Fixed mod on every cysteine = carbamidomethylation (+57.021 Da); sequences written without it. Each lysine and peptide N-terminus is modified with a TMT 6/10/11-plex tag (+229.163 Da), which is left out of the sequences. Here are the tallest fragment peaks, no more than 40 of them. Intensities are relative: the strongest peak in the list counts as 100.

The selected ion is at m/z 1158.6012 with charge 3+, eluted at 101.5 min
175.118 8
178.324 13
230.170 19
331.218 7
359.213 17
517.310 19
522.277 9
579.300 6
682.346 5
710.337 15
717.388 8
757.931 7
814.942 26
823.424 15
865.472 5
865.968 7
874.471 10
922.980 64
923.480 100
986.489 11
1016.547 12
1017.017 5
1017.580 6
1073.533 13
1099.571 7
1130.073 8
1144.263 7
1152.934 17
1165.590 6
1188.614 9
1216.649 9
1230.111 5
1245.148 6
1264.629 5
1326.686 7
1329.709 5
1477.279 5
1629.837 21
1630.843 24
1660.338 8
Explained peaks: 175.12 is y1 | 517.31 is y5 | 717.39 is y7 | 1216.65 is y12 | 1629.84 is y16 | 359.21 is b1 | 522.28 is b2 | 579.30 is b3 | 710.34 is b4 | 823.42 is b5 | 986.49 is b6 | 1099.57 is b7 | 814.94 is b10^2 | 865.47 is b11^2 | 922.98 is b12^2 | 1264.63 is b19-NH3^2 | 331.22 is a1 | 682.35 is a4 | 1152.93 is parent-NH3^3 | 230.17 is whole tag | 865.97 is b11^2 13C | 923.48 is b12^2 13C | 1630.84 is y16 13C
Peptide call: EYGMIYLGKDTN(deam)GENIAESLVAEGLATR
Confidence in the match: firm
Alternatives: nothing close
Calculated mass: 3472.7801 Da; Precursor mass error: +0.5 ppm; Bonds covered: 14 of 27; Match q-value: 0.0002; Protein match: Staphylococcal nuclease domain-containing protein 1 (SND1, Q7KZF4); Species: Homo sapiens; Order not shown by the fragments: G8-D10, G13-I16, A17-V21, A22-E23, G24-T27

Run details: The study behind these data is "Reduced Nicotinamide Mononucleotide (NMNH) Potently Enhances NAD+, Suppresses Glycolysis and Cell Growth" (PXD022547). Species of origin: Homo sapiens. Sample conditions: material: cultured cells. Proteolysis: trypsin. The measurements used Orbitrap Fusion Lumos as the mass spectrometer and HCD for fragmentation.